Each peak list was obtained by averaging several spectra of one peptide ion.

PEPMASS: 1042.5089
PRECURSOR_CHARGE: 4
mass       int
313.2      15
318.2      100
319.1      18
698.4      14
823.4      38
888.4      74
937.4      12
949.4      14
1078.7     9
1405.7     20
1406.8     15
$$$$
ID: ADAAPVSAQETYEQAAIQFDDQVDVVFQL[Label:13C(6)]EPVDQQPAK
How sure: possible
Fragment matches: 1405.7 is y12 | 1406.8 is y12 isotope

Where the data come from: The sample analysed here came from Escherichia coli. Spectra were acquired by HCD fragmentation. Fragment tolerance: 0.5 m/z.